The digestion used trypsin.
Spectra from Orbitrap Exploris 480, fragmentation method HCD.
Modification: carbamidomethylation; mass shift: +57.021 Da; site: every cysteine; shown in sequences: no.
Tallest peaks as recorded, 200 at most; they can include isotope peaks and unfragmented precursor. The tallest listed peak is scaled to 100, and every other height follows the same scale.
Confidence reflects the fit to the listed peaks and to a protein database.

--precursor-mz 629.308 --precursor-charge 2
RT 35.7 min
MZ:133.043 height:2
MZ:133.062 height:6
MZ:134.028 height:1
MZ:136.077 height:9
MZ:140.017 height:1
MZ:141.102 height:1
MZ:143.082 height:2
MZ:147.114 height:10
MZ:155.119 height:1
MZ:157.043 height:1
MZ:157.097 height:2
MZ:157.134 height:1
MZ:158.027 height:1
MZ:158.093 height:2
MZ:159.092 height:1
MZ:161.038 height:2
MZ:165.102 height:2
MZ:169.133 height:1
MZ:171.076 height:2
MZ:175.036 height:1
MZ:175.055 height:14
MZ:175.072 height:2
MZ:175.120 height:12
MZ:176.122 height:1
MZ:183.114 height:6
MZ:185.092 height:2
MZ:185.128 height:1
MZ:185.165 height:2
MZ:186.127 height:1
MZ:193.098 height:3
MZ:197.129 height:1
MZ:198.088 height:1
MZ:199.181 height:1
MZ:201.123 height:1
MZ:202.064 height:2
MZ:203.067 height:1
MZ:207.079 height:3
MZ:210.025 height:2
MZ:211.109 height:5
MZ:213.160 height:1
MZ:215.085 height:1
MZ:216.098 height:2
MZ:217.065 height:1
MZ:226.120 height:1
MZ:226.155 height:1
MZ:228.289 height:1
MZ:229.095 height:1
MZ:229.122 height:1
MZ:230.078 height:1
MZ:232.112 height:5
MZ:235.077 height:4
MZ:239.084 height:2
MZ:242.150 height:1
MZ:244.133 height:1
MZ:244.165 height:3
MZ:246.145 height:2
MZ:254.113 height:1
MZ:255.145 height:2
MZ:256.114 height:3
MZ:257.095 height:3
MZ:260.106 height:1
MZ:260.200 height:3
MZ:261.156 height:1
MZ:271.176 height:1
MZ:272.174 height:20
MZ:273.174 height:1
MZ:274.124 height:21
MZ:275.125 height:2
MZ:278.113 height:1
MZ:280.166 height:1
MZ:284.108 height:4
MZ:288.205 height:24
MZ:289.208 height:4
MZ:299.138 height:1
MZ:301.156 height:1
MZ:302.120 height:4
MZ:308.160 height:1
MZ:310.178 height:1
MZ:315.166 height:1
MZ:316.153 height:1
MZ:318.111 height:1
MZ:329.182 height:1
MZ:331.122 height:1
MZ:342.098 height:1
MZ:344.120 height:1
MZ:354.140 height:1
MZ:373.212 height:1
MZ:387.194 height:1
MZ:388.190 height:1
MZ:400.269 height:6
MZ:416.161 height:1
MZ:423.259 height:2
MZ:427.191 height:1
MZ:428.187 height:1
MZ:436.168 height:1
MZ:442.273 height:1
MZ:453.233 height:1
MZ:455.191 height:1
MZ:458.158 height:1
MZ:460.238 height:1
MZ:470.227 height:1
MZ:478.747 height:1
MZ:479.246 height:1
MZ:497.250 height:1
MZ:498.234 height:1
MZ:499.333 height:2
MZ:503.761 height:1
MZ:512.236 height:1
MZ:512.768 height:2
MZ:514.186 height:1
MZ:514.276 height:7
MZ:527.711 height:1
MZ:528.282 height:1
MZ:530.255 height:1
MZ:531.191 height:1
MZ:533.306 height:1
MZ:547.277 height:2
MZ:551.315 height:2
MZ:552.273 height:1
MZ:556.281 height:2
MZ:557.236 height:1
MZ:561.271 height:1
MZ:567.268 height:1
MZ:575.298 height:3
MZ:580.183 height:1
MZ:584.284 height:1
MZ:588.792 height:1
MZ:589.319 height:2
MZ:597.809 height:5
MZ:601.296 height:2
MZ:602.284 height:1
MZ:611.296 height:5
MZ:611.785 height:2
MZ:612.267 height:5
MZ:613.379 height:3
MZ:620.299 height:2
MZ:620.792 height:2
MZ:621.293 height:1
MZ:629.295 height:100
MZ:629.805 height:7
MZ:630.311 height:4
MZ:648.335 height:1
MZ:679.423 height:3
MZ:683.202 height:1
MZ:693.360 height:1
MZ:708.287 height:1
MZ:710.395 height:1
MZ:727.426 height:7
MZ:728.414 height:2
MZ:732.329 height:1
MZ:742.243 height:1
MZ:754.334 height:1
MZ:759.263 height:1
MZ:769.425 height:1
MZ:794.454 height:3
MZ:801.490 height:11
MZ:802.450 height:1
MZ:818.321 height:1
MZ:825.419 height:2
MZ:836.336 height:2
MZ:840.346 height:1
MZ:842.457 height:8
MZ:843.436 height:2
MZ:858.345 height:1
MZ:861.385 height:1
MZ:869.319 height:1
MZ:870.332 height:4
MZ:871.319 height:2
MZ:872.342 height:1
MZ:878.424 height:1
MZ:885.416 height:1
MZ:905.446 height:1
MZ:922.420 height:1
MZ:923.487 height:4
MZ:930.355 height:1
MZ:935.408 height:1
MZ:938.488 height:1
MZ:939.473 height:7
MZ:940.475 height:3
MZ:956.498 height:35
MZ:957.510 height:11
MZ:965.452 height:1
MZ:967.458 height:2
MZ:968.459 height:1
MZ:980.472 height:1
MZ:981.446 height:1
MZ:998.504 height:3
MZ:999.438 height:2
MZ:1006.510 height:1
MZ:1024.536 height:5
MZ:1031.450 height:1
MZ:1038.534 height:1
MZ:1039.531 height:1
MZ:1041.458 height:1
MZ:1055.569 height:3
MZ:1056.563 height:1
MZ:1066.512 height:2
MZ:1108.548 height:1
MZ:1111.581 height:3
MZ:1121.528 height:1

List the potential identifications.
[Acetyl]-CVNDNNVKPR
P(correct): 90%

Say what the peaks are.
m/z 175.12: y1
m/z 272.17: y2
m/z 400.27: y3
m/z 499.33: y4
m/z 613.38: y5
m/z 727.43: y6
m/z 842.46: y7
m/z 956.50: y8
m/z 478.75: y8 2+
m/z 1055.57: y9
m/z 528.28: y9 2+
m/z 302.12: b2
m/z 416.16: b3
m/z 531.19: b4
m/z 858.35: b7
m/z 158.09: y1-NH3
m/z 255.15: y2-NH3
m/z 710.40: y6-NH3
m/z 825.42: y7-NH3
m/z 938.49: y8-H2O
m/z 939.47: y8-NH3
m/z 1038.53: y9-NH3
m/z 284.11: b2-H2O
m/z 175.06: a1
m/z 274.12: a2
m/z 620.30: p-H2O 2+
m/z 620.79: p-NH3 2+
m/z 226.16: int KP
m/z 229.10: int NN
m/z 230.08: int ND
m/z 344.12: int NDN
m/z 133.04: immonium C(cam)
m/z 176.12: y1 iso1
m/z 275.13: a2 iso1
m/z 479.25: y8 2+ iso1
m/z 621.29: p-NH3 2+ iso1
m/z 940.48: y8-NH3 iso1
m/z 957.51: y8 iso1
m/z 1039.53: y9-NH3 iso1

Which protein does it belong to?
Apolipophorins (A0A8R2AHC4), residues 486 to 495 (other genes whose proteins hold it: 2).